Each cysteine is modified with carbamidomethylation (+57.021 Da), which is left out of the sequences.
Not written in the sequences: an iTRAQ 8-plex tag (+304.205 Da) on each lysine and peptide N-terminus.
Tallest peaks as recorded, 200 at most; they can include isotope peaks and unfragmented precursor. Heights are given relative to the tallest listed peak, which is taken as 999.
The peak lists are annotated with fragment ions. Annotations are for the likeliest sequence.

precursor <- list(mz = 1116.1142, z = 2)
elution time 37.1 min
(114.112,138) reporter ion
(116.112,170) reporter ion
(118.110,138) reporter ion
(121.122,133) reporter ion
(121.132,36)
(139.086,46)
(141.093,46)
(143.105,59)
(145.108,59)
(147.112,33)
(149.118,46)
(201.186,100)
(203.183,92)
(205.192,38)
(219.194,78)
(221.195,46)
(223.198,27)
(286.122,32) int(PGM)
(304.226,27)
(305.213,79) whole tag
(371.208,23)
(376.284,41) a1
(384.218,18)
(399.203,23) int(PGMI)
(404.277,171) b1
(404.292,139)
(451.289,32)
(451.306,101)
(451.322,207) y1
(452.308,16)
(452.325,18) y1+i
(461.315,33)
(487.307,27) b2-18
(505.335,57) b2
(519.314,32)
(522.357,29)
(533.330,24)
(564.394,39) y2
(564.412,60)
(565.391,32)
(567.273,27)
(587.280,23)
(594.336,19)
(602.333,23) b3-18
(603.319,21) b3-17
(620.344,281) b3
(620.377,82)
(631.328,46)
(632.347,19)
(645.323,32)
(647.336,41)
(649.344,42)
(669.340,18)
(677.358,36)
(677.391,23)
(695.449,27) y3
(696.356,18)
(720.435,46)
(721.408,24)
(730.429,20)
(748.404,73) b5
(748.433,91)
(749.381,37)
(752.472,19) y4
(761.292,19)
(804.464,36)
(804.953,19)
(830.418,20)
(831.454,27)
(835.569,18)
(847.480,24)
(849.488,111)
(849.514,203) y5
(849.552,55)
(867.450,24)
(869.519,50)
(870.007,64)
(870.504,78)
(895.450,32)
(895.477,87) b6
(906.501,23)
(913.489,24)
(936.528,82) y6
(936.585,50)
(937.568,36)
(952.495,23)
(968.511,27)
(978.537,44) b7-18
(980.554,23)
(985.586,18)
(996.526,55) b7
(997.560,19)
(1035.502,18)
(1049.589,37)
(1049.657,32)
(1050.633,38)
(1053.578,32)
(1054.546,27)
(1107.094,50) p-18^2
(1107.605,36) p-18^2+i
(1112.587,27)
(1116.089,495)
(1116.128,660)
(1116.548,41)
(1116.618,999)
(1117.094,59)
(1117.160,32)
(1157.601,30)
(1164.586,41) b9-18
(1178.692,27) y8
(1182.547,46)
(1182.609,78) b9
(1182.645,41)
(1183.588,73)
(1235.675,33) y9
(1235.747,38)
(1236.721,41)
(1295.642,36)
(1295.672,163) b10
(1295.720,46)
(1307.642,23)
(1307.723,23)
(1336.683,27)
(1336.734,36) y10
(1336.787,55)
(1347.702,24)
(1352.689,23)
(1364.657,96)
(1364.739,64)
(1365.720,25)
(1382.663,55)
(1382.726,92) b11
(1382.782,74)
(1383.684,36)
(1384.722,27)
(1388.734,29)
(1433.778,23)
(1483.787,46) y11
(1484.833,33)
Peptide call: VTN[Deamidated]GAFTGEISPGMIK
Probability: 99%
Lower-ranked matches: -
PTMs: deamidation on N3
Protein match: Triosephosphate isomerase (USP5, A0ABI7XRR2)
Location: 911-926
Precursor neutral mass: 2230.214 Da

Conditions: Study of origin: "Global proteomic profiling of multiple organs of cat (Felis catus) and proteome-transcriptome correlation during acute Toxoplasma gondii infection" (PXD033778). Species sampled: Felis catus. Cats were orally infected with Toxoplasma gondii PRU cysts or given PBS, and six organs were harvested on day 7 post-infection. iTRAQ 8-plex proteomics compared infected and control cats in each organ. Recorded for this sample: time: 7 days post-infection. Protease used: trypsin. What were the spectra measured on? TripleTOF 5600.